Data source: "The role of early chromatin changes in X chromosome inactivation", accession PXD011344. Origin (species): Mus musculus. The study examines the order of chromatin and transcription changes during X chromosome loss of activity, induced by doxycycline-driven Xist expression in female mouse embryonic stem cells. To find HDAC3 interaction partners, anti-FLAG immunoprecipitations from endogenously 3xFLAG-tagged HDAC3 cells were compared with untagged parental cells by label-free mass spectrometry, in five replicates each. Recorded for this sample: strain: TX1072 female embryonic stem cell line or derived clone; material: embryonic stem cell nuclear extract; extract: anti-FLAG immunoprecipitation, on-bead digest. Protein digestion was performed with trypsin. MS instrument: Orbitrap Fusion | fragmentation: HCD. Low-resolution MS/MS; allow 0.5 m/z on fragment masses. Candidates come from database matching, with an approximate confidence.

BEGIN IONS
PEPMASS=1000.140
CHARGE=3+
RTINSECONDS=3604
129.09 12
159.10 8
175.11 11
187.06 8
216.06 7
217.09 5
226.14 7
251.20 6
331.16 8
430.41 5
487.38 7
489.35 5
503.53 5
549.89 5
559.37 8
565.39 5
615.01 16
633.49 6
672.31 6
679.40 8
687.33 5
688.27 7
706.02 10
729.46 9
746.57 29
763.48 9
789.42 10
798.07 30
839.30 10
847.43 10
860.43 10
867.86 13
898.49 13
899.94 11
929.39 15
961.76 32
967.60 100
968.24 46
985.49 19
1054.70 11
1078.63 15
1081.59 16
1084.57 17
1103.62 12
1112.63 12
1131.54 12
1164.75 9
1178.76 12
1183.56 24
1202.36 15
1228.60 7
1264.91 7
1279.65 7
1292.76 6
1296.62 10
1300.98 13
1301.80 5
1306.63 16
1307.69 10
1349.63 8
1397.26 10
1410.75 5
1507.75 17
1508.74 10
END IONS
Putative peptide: DANPTPTRDLPQPSLS(ph)PASLHSQGFER
ID confidence: 85%
Not ruled out: DANPTPTRDLPQPS(ph)LSPASLHSQGFER (prob. 10%)
Localization is not certain.
Modified residues: phosphorylation on S16; Matched intensity: 45%; Bond coverage: 13 of 26; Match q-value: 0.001; Protein: Oxysterol-binding protein-related protein 8 (Osbpl8, B9EJ86); Precursor neutral mass: 2997.398 Da; Residues the ladder does not order: P4-P6, T7-L10, P13-S16, A18-S19, H21-G24, F25-E26
Assigned peaks, taking the likeliest candidate: {"y1 +R": 175.11, "y3++ +FE": 226.14, "y7": 860.43, "y8++ +L": 487.38, "y10 +AS": 1131.54, "y11 +P": 1228.60, "y11++": 615.01, "y21++": 1202.36, "y24++ +PTP": 1349.63, "y26+++ +AN": 961.76, "b2 +DA": 187.06, "b10": 1081.59, "b11 +P": 1178.76, "b12 +Q": 1306.63, "y13-H3PO4": 1410.75, "y13-H3PO4++": 706.02, "y14-H2O++": 789.42, "b7-H2O": 679.40, "a2": 159.10, "y15-H3PO4++ or y14++": 798.07, "y23++ or y24-H3PO4++": 1300.98, "precursor-H3PO4+++": 967.60, "b12 M+1": 1307.69}